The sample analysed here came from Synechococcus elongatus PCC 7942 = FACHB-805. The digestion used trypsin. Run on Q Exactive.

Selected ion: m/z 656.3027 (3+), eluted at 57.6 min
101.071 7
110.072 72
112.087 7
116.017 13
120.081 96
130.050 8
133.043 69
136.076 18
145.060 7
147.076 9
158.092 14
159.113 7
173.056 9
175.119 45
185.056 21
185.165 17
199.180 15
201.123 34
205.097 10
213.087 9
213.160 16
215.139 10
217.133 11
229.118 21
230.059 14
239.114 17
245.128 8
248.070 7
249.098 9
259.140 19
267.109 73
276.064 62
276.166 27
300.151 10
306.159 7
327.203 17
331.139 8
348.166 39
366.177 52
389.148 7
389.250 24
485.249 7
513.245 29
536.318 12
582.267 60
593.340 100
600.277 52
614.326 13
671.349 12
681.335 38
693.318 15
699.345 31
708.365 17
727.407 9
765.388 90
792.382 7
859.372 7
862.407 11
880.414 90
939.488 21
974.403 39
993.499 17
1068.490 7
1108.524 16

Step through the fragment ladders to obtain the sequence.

The precursor appears at m/z 656.3027 with charge 3+; its neutral mass is 1965.886 Da.

y ions in order from the C-terminus, measured from water plus a proton (19.018):
y1 175.119: +156.101 = R
y2 276.166: +101.047 = T
y3 389.250: +113.084 = L/I
y4 536.318: +147.068 = F
y5 593.340: +57.022 = G
y6 708.365: +115.025 = D
y7 765.388: +57.023 = G
y8 880.414: +115.026 = D
y9 993.499: +113.085 = L/I
y10 1108.524: +115.025 = D
Remainder from the last y ion to MH+: 858.37 = a gap, not read here

We read the b series from the N-terminus, starting from a proton (1.007):
b2 267.109: +266.102 = possibly E + H (order not shown)
b3 366.177: +99.068 = V
b4 513.245: +147.068 = F
b5 600.277: +87.032 = S
b6 699.345: +99.068 = V
b7 859.372: +160.027 = C(+57.02)
b8 974.403: +115.031 = D

Together the steps give [gap 266.102]VFSVC(cam)DLDGDGFLTR, with each open stretch written as its mass. Read L as L or I.

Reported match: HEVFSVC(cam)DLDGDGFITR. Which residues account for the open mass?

HE weighs 266.102, for the gap of 266.102.
Total: 1965.889 Da calculated, 1965.886 Da from the precursor.

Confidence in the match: 99%
Peak assignments:
| m/z | ion |
|---|---|
| 175.119 | y1 |
| 276.166 | y2 |
| 389.250 | y3 |
| 536.318 | y4 |
| 593.340 | y5 |
| 708.365 | y6 |
| 765.388 | y7 |
| 880.414 | y8 |
| 993.499 | y9 |
| 1108.524 | y10 |
| 267.109 | b2 |
| 366.177 | b3 |
| 513.245 | b4 |
| 600.277 | b5 |
| 699.345 | b6 |
| 859.372 | b7 |
| 974.403 | b8 |
| 158.092 | y1-NH3 |
| 259.140 | y2-NH3 |
| 862.407 | y8-H2O |
| 249.098 | b2-H2O |
| 348.166 | b3-H2O |
| 582.267 | b5-H2O |
| 681.335 | b6-H2O |
| 239.114 | a2 |
| 485.249 | a4 |
| 671.349 | a6 |
| 145.060 | internal-DG-CO |
| 173.056 | internal-DG |
| 201.123 | internal-EV-CO |
| 205.097 | internal-GF |
| 215.139 | internal-IT |
| 229.118 | internal-EV |
| 248.070 | internal-C(cam)D-CO |
| 276.064 | internal-C(cam)D |
| 389.148 | internal-C(cam)DL |
| 110.072 | H immonium |
| 112.087 | R-NH3 immonium |
| 120.081 | F immonium |
| 133.043 | C(cam) immonium |